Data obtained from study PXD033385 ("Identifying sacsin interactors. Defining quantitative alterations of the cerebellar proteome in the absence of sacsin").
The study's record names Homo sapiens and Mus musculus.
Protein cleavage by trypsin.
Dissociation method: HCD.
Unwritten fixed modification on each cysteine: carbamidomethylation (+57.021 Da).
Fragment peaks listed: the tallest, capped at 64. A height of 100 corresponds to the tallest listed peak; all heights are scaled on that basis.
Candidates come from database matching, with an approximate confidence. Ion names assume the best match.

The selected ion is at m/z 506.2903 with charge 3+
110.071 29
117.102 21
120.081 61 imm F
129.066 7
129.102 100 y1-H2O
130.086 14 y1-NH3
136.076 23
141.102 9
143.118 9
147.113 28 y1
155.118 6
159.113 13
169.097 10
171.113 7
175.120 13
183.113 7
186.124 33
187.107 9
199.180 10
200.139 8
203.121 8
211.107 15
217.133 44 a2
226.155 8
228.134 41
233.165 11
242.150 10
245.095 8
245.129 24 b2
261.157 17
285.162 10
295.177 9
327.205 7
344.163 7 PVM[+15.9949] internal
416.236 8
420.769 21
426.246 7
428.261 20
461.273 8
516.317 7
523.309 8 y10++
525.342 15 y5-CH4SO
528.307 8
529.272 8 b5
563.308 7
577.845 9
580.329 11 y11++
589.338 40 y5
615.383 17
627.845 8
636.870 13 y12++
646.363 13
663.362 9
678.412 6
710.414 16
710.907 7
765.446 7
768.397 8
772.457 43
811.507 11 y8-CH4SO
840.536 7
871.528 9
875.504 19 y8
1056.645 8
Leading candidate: PFLNGLTGKPVM[+15.9949]VK (prob. 90%); alternatively PFLNGLTGKP[+15.9949]VMVK (prob. 10%)
Molecular formula: C70H117N17O18S | Precursor error: +0.5 ppm | Explained intensity: 40% | Bond coverage: 7 of 13 | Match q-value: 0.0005 | Precursor neutral mass: 1515.849 Da